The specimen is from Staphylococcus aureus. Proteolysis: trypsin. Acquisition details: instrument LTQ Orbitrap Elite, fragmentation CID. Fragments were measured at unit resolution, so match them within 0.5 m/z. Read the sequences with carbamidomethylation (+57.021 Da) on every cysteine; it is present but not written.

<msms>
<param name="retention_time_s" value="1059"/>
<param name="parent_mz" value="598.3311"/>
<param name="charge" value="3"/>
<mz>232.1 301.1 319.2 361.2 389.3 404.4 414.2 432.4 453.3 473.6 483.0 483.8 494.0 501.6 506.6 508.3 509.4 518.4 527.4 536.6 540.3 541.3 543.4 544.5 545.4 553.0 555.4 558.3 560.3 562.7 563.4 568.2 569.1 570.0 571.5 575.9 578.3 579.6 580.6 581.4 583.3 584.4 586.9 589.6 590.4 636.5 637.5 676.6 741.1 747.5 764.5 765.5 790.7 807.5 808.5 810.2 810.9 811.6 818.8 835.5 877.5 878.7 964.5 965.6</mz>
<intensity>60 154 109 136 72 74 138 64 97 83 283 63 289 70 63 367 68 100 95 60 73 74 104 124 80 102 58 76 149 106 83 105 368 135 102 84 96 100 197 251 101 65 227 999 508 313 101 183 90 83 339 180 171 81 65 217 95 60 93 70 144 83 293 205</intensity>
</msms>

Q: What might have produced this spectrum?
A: GRVEHVESNEILVRR
How sure: 99%

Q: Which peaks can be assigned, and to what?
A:
ion	m/z
b7^2+	404.4
y8^2+	494.0
y4	543.4
y9^2+	558.3
b10-H2O^2+	560.3
b10^2+	569.1
y11^2+	676.6
y12^2+	741.1
y13^2+	790.7
b7	807.5
b14^2+	810.2

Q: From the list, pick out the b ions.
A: b7, b10 and b14.

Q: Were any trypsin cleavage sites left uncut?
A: 2, on the C-terminal side of R2 and R14.